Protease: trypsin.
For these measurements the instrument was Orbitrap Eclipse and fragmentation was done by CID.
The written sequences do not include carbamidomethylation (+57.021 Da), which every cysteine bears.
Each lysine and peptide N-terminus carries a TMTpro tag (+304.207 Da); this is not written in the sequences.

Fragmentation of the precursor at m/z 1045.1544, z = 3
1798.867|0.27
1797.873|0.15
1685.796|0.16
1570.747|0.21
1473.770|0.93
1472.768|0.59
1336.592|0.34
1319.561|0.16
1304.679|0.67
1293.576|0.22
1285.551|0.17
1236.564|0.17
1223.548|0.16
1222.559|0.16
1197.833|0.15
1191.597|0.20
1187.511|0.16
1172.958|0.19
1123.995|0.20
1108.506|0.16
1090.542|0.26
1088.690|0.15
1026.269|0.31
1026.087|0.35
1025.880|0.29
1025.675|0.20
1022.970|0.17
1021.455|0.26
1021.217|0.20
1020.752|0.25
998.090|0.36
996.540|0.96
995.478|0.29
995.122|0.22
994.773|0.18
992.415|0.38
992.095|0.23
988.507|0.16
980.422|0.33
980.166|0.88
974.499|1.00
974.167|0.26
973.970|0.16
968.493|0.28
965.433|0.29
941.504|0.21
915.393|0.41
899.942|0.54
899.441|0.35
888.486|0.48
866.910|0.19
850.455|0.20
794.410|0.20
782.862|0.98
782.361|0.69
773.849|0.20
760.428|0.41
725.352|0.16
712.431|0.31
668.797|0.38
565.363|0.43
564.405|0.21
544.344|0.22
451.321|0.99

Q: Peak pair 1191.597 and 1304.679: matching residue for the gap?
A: A residue mass of 113.084, that of leucine or isoleucine (L/I), matches the observed gap of 113.082.

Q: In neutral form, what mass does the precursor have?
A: 3132.441 Da, from (m/z − 1.00728) × 3.

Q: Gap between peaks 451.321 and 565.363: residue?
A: That is a gap of 114.042, so it matches asparagine (N) (residue mass 114.043).

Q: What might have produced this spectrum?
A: NNNIQSDTLS(+79.97)VNINNS(+79.97)NDFNK - 0.98

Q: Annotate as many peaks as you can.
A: 451.321 y1 +K, 565.363 y2 +N, 712.431 y3 +F, 941.504 y5 +ND, 1108.506 y6 +S(+79.97), 1336.592 y8 +NN, 668.797 y8^2, 782.361 y10^2 +NI, 915.393 y12^2 +S(+79.97)V, 1187.511 y17^2, 760.428 b4, 888.486 b5 +Q, 1090.542 b7 +SD, 1191.597 b8 +T, 1304.679 b9 +L, 1570.747 b11 +S(+79.97)V, 1797.873 b13 +NI, 1319.561 y8-NH3, 773.849 y10-NH3^2, 1472.768 b11-H3PO4, 782.862 y10^2 M+1, 1473.770 b11-H3PO4 M+1, 1798.867 b13 M+1

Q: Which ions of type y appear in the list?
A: y1, y2, y3, y5, y6, y8, y10, y12 and y17.